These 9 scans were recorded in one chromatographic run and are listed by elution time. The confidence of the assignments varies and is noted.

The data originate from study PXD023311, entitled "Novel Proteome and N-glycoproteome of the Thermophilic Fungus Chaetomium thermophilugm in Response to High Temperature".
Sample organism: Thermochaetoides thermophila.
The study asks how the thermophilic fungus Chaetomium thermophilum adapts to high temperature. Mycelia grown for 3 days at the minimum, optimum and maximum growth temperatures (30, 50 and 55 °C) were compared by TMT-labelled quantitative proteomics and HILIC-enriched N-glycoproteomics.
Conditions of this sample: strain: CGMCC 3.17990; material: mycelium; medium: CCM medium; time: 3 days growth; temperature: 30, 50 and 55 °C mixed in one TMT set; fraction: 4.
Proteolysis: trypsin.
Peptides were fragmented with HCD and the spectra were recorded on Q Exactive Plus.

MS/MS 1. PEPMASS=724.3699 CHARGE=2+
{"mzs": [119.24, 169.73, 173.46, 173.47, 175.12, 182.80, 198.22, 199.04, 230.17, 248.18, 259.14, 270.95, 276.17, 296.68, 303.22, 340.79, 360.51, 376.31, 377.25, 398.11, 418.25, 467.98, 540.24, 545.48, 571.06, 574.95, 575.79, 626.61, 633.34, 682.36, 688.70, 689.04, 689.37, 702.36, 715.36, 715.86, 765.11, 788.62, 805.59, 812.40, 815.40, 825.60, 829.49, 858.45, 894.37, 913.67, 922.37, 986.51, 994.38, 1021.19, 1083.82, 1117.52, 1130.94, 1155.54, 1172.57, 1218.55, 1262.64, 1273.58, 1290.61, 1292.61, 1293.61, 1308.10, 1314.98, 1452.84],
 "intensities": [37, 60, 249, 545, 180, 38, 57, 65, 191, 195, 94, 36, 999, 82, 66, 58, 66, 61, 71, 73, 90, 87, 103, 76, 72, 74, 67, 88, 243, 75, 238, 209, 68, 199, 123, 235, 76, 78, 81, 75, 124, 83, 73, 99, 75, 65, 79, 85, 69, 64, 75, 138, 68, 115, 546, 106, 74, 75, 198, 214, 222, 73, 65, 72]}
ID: [+229.1629]-TSNTPQQADTR, 90%
PTMs: a TMT 6/10/11-plex tag on the N-terminus
Protein: Uncharacterized protein (CTHT_0069530, G0SHC4)
Protein positions: 2-12
Ions assigned: y1 at 175.12, cleaved tag at 230.17, y2-NH3 at 259.14, y2 at 276.17, a1 at 303.22, b2 at 418.25, internal-PQQAD at 540.24, b4 at 633.34, precursor-H2O(2+) at 715.36, precursor-NH3(2+) at 715.86, y7 at 815.40, b6 at 858.45, b7 at 986.51, y10 at 1117.52, b9-NH3 at 1155.54, b9 at 1172.57

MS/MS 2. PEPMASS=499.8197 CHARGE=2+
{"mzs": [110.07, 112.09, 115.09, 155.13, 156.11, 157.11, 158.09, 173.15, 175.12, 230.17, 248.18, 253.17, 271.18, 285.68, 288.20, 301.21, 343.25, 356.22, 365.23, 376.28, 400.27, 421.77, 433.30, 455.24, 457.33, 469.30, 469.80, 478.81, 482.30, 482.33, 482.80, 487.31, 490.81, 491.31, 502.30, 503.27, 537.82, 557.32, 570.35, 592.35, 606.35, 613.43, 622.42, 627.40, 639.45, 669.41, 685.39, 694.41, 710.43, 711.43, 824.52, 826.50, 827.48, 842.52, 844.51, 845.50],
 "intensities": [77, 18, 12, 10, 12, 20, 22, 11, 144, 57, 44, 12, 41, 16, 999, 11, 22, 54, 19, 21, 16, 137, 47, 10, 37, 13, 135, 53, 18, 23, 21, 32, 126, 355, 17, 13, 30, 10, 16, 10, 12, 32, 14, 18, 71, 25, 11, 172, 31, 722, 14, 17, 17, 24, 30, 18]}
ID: no confident match

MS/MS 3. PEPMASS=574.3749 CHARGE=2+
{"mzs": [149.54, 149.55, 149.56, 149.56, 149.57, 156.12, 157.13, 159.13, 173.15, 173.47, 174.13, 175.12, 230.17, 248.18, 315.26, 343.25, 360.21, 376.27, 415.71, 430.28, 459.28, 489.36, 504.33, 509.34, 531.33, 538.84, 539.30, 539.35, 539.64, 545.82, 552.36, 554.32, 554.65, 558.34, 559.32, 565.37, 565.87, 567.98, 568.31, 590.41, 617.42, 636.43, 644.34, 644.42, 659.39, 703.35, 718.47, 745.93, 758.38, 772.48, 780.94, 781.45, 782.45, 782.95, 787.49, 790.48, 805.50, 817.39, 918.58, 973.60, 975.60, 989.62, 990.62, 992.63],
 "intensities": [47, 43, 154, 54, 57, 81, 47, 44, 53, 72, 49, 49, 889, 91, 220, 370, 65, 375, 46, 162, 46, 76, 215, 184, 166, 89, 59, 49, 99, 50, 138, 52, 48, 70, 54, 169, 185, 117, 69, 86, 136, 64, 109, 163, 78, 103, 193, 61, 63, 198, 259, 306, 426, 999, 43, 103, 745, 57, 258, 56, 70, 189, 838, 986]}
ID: not identified

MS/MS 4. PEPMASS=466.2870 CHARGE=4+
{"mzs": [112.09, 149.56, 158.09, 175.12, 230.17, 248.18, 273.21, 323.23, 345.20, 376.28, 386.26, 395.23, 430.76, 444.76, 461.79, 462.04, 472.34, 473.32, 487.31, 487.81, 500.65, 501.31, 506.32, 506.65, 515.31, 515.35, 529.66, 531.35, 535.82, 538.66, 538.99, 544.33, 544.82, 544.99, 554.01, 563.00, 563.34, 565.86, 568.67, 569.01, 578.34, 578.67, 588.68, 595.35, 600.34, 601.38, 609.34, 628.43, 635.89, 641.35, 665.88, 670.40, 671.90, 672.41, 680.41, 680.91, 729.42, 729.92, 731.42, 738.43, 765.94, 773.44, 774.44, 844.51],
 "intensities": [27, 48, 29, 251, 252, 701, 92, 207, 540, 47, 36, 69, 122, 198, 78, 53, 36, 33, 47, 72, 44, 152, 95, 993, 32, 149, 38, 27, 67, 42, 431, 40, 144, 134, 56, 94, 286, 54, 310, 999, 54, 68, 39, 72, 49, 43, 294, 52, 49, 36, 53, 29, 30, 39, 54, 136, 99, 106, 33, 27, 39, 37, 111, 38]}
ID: [+229.1629]-EM[+15.9949]LRIIESLRK[+229.1629], 35%
Ions assigned: immonium R-NH3 at 112.09, cleaved tag at 230.17, y3(2+) at 323.23, y1 at 376.28, b5(2+) at 444.76, precursor-H2O(4+) at 461.79, precursor-NH3(4+) at 462.04, y6(2+) at 487.81, b6(2+) at 501.31, y2-NH3 at 515.35, b8-H2O(2+) at 600.34, b8(2+) at 609.34, y3-NH3 at 628.43, b9(2+) at 665.88, y5-NH3 at 844.51

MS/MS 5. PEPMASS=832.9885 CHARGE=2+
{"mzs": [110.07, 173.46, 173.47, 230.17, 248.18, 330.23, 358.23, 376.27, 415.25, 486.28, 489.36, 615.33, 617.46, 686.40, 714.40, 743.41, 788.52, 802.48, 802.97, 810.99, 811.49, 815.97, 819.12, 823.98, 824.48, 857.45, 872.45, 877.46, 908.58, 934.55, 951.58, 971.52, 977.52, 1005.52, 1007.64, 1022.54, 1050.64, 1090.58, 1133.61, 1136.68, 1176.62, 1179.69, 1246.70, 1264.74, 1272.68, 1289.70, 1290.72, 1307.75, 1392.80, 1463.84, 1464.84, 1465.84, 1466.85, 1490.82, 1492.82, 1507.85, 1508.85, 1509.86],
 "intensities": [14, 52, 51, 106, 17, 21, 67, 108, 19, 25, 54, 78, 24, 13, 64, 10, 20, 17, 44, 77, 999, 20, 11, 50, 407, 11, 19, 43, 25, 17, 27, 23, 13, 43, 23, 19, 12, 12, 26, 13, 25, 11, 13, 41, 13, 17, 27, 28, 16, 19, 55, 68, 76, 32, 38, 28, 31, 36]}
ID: no peptide assigned

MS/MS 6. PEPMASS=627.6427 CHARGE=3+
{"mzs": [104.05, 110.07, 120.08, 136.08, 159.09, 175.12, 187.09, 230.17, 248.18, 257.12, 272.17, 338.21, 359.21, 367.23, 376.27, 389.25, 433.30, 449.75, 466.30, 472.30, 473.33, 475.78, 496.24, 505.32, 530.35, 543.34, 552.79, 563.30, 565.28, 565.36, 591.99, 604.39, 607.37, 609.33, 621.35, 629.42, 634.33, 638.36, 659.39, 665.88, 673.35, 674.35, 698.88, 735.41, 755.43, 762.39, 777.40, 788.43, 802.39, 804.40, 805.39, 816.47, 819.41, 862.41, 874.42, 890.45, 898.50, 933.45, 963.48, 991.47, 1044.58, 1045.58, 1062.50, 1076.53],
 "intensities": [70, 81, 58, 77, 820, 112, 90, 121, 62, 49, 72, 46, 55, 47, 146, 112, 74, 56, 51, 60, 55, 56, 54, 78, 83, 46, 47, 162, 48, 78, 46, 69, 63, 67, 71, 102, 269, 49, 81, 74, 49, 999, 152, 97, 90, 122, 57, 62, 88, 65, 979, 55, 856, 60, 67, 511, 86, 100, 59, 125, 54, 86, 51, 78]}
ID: none found

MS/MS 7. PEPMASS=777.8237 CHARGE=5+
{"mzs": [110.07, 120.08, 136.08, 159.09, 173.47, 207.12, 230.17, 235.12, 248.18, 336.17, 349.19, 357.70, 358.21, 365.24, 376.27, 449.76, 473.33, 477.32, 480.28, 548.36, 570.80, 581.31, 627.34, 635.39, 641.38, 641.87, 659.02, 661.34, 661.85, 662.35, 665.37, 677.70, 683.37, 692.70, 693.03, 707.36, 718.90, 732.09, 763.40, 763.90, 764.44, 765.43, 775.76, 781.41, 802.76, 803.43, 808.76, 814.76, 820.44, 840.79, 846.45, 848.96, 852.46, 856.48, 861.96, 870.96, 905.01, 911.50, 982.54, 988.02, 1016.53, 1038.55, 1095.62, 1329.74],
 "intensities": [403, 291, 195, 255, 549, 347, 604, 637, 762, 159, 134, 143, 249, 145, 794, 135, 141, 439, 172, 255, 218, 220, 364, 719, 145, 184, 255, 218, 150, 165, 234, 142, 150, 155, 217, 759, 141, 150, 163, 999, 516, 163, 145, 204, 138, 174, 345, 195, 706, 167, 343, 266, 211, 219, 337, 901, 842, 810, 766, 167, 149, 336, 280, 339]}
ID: unidentified

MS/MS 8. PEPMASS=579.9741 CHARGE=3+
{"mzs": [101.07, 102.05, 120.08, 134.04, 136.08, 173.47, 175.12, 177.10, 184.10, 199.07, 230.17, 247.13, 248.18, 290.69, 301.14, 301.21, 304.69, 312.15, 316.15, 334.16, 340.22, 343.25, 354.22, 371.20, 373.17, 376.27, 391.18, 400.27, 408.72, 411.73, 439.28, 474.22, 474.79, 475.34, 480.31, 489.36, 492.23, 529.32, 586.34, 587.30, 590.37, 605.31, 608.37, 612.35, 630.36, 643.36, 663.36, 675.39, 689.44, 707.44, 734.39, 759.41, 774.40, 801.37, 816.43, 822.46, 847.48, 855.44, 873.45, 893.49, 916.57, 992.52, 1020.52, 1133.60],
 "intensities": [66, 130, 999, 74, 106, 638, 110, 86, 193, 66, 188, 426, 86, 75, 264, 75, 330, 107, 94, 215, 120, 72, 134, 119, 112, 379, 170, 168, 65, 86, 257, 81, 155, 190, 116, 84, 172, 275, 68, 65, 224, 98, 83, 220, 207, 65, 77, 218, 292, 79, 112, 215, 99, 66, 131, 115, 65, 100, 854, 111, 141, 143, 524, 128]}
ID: not identified

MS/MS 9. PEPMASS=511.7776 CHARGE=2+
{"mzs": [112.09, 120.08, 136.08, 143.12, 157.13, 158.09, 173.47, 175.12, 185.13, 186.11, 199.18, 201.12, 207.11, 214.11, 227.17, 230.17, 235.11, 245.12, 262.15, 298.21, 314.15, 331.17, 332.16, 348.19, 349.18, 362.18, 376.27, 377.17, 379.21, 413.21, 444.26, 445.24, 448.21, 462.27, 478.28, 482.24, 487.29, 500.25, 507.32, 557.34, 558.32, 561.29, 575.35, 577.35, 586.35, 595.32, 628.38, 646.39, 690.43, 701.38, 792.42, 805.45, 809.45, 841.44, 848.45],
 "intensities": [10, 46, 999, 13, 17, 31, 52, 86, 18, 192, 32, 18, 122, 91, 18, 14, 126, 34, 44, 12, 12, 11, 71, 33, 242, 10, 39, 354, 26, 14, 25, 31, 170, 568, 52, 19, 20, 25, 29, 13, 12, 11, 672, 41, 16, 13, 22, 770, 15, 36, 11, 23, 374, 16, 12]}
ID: unknown